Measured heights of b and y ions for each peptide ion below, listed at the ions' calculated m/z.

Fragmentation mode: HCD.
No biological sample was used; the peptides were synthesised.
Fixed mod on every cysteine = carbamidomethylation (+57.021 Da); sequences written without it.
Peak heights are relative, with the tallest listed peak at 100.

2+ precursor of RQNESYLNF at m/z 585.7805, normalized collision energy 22
166.086	24	y1
280.129	54	y2
285.167	2	b2
308.146	1	b5 2+
389.678	9	b6 2+
393.213	9	y3
399.210	2	b3
446.220	22	b7 2+
503.241	14	b8 2+
528.253	10	b4
556.277	2	y4
615.284	16	b5
643.309	1	y5
778.348	89	b6
891.432	100	b7
1005.475	34	b8

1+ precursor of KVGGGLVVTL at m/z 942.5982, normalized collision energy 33
228.171	5	b2
233.150	5	y2
285.192	3	b3
332.218	2	y3
342.214	4	b4
399.235	8	b5
512.319	59	b6
611.388	100	b7
710.456	63	b8
715.435	2	y8
811.504	18	b9
814.503	2	y9

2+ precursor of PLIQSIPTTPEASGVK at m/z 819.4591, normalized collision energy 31
147.113	2	y1
211.144	41	b2
246.181	1	y2
303.203	1	y3
324.228	17	b3
390.235	4	y4
452.287	16	b4
461.272	4	y5
493.761	2	y10 2+
539.319	15	b5
652.403	5	b6
687.367	18	y7
788.415	5	y8
889.463	3	y9
951.551	1	b9
986.515	100	y10
1099.599	8	y11
1186.631	13	y12
1314.690	7	y13
1392.737	1	b14
1427.774	3	y14

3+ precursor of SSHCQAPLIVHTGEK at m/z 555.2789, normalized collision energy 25
147.113	12	y1
286.145	14	y5 2+
300.613	3	b5 2+
312.130	13	b3
333.177	9	y3
335.680	25	y6 2+
336.132	13	b6 2+
384.658	64	b7 2+
392.222	21	y7 2+
434.225	21	y4
441.200	36	b8 2+
448.764	2	y8 2+
472.161	6	b4
497.742	25	b9 2+
532.809	9	y10 2+
547.277	6	b10 2+
571.283	65	y5
596.838	8	y11 2+
600.219	12	b5
615.806	9	b11 2+
666.330	6	b12 2+
670.352	100	y6
671.257	60	b6
676.853	29	y12 2+
745.383	14	y13 2+
759.362	33	b14 2+
783.436	70	y7
881.393	64	b8
896.520	16	y8
993.573	36	y9
994.477	23	b9
1064.610	3	y10
1093.546	10	b10

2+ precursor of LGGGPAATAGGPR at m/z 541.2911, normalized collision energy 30
171.113	16	b2
175.119	4	y1
228.134	9	b3
272.172	3	y2
285.156	29	b4
329.193	6	y3
382.208	4	b5
386.215	24	y4
399.217	100	y9 2+
427.728	24	y10 2+
453.246	15	b6
456.238	31	y11 2+
457.252	29	y5
484.749	35	y12 2+
524.283	18	b7
558.299	78	y6
625.330	5	b8
629.337	55	y7
696.367	4	b9
700.374	21	y8
753.389	3	b10
797.426	65	y9
854.448	11	y10
911.469	20	y11
968.491	31	y12

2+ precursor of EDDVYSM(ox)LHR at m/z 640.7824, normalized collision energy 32
175.119	35	y1
245.077	6	b2
312.178	24	y2
360.104	61	b3
411.700	16	y6 2+
425.262	18	y3
459.172	19	b4
461.234	9	y7 2+
518.748	16	y8 2+
572.297	10	y4
659.329	74	y5
822.393	100	y6
921.461	14	y7
1036.488	9	y8

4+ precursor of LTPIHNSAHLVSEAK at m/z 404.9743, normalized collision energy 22
147.113	2	y1
215.139	13	b2
218.150	9	y2
281.671	1	b5 2+
323.692	1	y6 2+
392.222	2	y7 2+
398.207	4	y11 3+
427.740	1	y8 2+
434.225	3	y4
435.902	2	y12 3+
468.253	100	y13 3+
471.256	1	y9 2+
486.257	1	b9 2+
501.935	20	y14 3+
528.278	4	y10 2+
533.293	4	y5
596.807	19	y11 2+
646.377	4	y6
653.349	4	y12 2+
783.436	1	y7
941.505	1	y9
1055.548	1	y10

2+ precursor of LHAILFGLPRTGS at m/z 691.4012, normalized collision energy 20
251.150	99	b2
322.187	63	b3
420.220	3	y4
435.271	72	b4
517.273	100	y5
548.355	78	b5
559.845	7	b10 2+
610.369	8	b11 2+
630.357	20	y6
634.859	40	y12 2+
687.378	100	y7
695.424	72	b6
752.445	19	b7
834.447	97	y8
865.529	69	b8
947.531	82	y9
1060.615	38	y10
1131.652	97	y11

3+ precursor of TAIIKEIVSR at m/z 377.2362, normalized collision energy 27
173.092	44	b2
175.119	16	y1
181.113	2	y3 2+
237.655	1	y4 2+
262.151	23	y2
286.176	7	b3
361.219	38	y3
366.224	67	y6 2+
422.766	43	y7 2+
474.303	45	y4
479.308	44	y8 2+
514.827	42	y9 2+
527.355	1	b5
603.346	100	y5
656.398	6	b6
731.441	93	y6
769.482	2	b7
844.525	20	y7

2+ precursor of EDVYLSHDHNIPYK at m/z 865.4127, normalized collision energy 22
245.077	3	b2
344.145	11	b3
407.229	100	y3
507.209	3	b4
520.313	4	y4
620.293	3	b5
634.356	3	y5
662.302	10	b11 2+
693.844	19	y11 2+
743.378	41	y12 2+
771.415	14	y6
792.360	9	b13 2+
800.891	3	y13 2+
844.384	4	b7
886.442	8	y7
959.411	14	b8
1023.501	14	y8
1110.533	23	y9
1210.512	10	b10
1223.617	7	y10
1323.596	50	b11
1386.680	3	y11

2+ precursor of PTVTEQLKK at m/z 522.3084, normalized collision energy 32
147.113	34	y1
199.108	63	b2
275.208	19	y2
298.176	10	b3
373.724	1	y6 2+
388.292	9	y3
399.224	6	b4
423.258	6	y7 2+
473.782	18	y8 2+
516.350	11	y4
528.266	5	b5
645.393	17	y5
656.325	11	b6
746.441	82	y6
769.409	10	b7
845.509	100	y7
897.504	4	b8
946.557	86	y8